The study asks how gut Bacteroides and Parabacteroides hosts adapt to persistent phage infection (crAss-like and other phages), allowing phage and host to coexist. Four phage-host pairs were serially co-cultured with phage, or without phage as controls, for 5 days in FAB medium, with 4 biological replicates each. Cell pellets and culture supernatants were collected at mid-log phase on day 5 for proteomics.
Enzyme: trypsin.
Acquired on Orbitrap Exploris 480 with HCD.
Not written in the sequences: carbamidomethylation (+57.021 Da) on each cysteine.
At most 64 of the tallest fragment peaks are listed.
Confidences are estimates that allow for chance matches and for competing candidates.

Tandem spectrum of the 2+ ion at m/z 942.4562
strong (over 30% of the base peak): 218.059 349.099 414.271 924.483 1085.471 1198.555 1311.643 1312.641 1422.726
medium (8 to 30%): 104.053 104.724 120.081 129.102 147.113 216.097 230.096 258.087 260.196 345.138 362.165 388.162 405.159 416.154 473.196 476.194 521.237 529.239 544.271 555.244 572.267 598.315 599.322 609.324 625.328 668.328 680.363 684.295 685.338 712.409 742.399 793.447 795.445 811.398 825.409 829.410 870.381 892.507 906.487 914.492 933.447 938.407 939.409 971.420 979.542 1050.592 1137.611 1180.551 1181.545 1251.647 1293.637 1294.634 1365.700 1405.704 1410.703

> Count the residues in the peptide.
18 amino acid residues.

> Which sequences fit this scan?
GCMIGNNSASVLADAYLK
Assignment confidence: almost certain

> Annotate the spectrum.
147.113 (y1), 260.196 (y2), 609.324 (y5), 680.363 (y6), 793.447 (y7), 892.507 (y8), 979.542 (y9), 1050.592 (y10), 1137.611 (y11), 1251.647 (y12), 1365.700 (y13), 1422.726 (y14), 218.059 (b2), 349.099 (b3), 129.102 (y1-H2O), 1405.704 (y14-NH3), 825.409 (y16-NH3^2), 933.447 (parent-H2O^2), 405.159 (int CMI), 104.053 (imm. M)
Further peaks fit a co-eluting peptide: TNEQVILNTWYGGEMK (2+), giving 216.097 (b2), 345.138 (b3), 473.196 (b4), 521.237 (y5), 572.267 (b5), 870.381 (y7), 1085.471 (y9), 1198.555 (y10), 1311.643 (y11), 1410.703 (y12)